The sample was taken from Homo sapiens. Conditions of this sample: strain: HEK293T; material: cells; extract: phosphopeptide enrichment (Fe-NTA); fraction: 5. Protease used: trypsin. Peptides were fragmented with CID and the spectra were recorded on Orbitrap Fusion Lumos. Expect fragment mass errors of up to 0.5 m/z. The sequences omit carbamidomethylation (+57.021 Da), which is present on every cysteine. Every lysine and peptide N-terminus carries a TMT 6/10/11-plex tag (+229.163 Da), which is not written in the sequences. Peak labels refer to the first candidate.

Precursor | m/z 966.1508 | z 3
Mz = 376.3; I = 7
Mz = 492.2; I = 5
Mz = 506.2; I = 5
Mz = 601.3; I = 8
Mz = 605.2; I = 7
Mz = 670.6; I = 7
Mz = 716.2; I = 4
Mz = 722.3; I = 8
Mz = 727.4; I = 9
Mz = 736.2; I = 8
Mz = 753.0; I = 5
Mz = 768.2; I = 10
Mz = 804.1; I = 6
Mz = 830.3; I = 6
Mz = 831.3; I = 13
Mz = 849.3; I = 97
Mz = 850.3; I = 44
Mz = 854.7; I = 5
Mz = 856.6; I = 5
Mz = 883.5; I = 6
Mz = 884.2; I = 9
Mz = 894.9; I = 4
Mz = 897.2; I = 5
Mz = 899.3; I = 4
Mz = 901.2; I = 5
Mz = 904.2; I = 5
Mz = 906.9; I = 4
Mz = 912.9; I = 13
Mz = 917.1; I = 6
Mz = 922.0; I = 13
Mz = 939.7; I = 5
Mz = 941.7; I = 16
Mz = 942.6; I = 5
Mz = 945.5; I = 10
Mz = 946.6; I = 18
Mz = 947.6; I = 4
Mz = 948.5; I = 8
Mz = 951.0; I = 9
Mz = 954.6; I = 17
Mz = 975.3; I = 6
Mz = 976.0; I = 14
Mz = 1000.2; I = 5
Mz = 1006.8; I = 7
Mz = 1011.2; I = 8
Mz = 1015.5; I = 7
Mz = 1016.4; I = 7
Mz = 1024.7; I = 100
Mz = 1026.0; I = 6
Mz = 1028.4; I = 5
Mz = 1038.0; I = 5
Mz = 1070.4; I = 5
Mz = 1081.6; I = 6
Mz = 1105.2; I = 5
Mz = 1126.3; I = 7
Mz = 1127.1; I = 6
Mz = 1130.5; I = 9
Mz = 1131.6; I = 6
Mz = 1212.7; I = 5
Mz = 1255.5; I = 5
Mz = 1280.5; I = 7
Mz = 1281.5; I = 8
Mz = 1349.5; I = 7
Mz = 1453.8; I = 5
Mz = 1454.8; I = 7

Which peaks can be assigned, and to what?
601.3 [y3+ +PQK]; 768.2 [y4+ +S(+79.97)]; 897.2 [y5+ +E]; 954.6 [y6+ +G]; 1011.2 [y7+ +G]; 506.2 [y7++]; 1126.3 [y8+ +D]; 1255.5 [y9+ +E]; 722.3 [y11++ +ST]; 884.2 [y14++ +PLI]; 976.0 [y16++ +PS]; 1024.7 [y17++ +P]; 736.2 [b5+]; 849.3 [b6+ +L]; 946.6 [b7+ +P]; 1130.5 [b9+ +PS]; 1453.8 [b12+ +PLI]; 727.4 [b12++]; 1028.4 [y8-H3PO4+]; 831.3 [b6-H2O+]; 850.3 [b6+ 13C]; 947.6 [b7+ 13C]; 1131.6 [b9+ 13C]

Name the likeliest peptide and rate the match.
QAGYSLPPSPLISTEDGGES(+79.97)PQK
Posterior probability: 99%

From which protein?
Zinc finger homeobox protein 4 (ZFHX4, Q86UP3), residues 2659 to 2681.